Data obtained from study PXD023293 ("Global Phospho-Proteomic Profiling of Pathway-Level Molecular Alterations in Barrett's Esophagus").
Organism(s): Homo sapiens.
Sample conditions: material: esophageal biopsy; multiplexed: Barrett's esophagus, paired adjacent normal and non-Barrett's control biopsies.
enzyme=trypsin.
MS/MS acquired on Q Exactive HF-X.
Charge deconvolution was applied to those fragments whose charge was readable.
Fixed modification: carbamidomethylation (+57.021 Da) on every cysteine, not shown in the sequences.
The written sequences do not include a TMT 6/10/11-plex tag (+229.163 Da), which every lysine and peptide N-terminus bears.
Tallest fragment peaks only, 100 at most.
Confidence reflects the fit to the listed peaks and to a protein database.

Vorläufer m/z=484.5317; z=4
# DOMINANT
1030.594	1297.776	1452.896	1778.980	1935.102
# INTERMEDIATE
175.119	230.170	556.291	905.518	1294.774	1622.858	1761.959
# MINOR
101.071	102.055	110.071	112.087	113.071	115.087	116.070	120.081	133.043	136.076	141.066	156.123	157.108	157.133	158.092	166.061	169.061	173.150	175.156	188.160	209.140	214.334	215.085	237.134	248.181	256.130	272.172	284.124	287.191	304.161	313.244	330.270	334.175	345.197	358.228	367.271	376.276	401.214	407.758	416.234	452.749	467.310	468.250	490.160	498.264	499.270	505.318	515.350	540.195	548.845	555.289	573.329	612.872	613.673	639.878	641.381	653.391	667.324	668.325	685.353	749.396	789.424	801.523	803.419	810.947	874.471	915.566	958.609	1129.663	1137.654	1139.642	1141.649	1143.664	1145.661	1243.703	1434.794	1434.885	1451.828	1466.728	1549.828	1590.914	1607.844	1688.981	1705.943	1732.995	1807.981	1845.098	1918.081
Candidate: DVKNDVNCKR (very strong, 99%)
Modifications: only the fixed ones | Theoretical neutral mass: 1934.0976 Da | Precursor error: +0.0 ppm | Matched intensity: 35% | Bonds covered: 7 of 9 | Protein: Myosin light chain kinase, smooth muscle (MYLK, Q15746) | Precursor neutral mass: 1934.098 Da | Residues the ladder does not order: V2-K3, C8-K9
Assigned peaks: imm(R-NH3) = 112.087 | imm(C(cam)) = 133.043 | y1-H2O = 157.108 | y1-NH3 = 158.092 | y1 = 175.119 | whole tag = 230.170 | b1 = 345.197 | y2-NH3 = 515.350 | y4-NH3 = 789.424 | b3 = 801.523 | y5 = 905.518 | b4 = 915.566 | b5 = 1030.594 | b6 = 1129.663 | b7 = 1243.703 | y9 = 1590.914 | p = 1935.102